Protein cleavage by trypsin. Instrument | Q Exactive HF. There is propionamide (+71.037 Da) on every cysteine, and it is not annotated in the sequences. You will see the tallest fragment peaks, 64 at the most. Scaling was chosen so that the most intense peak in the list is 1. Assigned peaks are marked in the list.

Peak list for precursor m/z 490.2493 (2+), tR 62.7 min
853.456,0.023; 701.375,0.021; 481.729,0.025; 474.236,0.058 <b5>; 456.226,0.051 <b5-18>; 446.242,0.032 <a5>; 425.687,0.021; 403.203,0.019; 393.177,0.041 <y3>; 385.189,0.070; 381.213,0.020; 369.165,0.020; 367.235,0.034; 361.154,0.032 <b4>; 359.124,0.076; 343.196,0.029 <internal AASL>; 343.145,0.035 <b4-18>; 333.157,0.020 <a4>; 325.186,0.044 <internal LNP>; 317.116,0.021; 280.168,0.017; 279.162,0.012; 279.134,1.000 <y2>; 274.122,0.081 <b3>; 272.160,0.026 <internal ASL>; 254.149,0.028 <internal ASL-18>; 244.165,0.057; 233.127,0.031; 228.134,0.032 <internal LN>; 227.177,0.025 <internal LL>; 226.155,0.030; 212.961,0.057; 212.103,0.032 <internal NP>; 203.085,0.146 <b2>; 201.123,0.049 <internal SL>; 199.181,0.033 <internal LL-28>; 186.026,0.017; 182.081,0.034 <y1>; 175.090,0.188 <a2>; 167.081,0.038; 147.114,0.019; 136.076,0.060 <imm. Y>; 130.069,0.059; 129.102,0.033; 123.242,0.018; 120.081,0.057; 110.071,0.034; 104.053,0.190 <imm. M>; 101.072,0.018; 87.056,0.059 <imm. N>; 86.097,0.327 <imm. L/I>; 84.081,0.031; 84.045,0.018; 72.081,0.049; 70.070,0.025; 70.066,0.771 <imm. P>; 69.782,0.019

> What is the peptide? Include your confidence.
MAASLLNPY
Est. probability: 0.99

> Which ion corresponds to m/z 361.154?
The signal at m/z 361.154 corresponds to b4, namely the first 4 residues (MAAS), charge 1+.

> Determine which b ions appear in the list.
b2, b3, b4 and b5.